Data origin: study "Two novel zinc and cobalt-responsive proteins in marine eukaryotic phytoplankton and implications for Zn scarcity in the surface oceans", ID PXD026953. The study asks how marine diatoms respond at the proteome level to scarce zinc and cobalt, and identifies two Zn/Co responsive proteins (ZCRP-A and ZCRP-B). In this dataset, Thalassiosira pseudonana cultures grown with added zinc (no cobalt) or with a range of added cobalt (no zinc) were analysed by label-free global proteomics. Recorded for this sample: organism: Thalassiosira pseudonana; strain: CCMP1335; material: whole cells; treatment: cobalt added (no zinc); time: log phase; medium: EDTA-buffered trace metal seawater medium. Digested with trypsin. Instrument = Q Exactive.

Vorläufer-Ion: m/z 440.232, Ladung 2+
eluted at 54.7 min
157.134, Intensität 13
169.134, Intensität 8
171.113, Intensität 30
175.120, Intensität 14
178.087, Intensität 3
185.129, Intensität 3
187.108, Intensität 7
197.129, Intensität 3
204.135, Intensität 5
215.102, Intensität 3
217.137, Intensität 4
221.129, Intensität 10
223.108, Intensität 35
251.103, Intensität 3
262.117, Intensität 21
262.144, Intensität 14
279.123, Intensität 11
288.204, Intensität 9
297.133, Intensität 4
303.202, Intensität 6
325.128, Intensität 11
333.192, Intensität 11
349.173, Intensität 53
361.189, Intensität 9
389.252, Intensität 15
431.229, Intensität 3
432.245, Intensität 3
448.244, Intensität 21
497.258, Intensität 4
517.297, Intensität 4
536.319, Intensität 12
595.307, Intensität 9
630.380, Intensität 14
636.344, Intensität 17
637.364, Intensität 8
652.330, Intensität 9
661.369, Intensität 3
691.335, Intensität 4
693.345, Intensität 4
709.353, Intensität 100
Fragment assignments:
m/z 262.144: y2
m/z 349.173: y3
m/z 448.244: y4
m/z 595.307: y5
m/z 652.330: y6
m/z 709.353: y7
m/z 171.113: b2
m/z 691.335: y7-H2O
m/z 431.229: p-H2O++
m/z 187.108: int VS
m/z 262.117: int GGF
m/z 361.189: int GGFV
Plausible peptides:
- GLGGFVSDK (prob. 0.99)
Chemical formula: C39H62N10O13
Measured neutral mass: 878.449 Da